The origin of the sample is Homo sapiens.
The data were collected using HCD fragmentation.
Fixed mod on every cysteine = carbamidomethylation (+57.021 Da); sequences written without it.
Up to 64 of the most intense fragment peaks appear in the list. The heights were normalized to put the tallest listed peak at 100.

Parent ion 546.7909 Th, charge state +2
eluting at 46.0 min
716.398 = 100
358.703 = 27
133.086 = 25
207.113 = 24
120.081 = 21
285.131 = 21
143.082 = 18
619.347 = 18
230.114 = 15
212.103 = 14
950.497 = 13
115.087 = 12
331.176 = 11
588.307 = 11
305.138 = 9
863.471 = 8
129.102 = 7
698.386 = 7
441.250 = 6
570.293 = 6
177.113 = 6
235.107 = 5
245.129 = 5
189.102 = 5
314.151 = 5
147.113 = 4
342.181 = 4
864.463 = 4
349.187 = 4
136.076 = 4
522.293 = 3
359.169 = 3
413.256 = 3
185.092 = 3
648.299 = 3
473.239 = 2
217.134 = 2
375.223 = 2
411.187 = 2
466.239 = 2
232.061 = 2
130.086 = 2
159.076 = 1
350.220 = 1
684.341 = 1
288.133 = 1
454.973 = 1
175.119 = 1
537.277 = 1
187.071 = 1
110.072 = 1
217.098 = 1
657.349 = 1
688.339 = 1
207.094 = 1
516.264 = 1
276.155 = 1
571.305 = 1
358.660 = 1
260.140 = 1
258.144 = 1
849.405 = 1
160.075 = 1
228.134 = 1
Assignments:
* 147.11 = y1
* 276.16 = y2
* 375.22 = y3
* 522.29 = y4
* 619.35 = y5
* 716.40 = y6
* 358.70 = y6²⁺
* 863.47 = y7
* 950.50 = y8
* 143.08 = b2
* 230.11 = b3
* 129.10 = y1-H2O
* 130.09 = y1-NH3
* 258.14 = y2-H2O
* 698.39 = y6-H2O
* 212.10 = b3-H2O
* 359.17 = b4-H2O
* 115.09 = a2
* 159.08 = AS internal
* 207.11 = SF-CO internal
* 217.10 = SF-H2O internal
* 217.13 = FP-CO internal
* 235.11 = SF internal
* 245.13 = FP internal
* 342.18 = FPP internal
* 441.25 = PPFV internal
* 473.24 = PFVE internal
* 570.29 = PPFVE internal
* 120.08 = F immonium
Call: AASFPPFVEK
Confidence in the match: very high, 99%
Molecular formula: C53H77N11O14
Theoretical neutral mass: 1091.5651 Da
Bond coverage: 8 of 9
Protein: Platelet glycoprotein 4 (CD36, P16671)
Protein's organism: Homo sapiens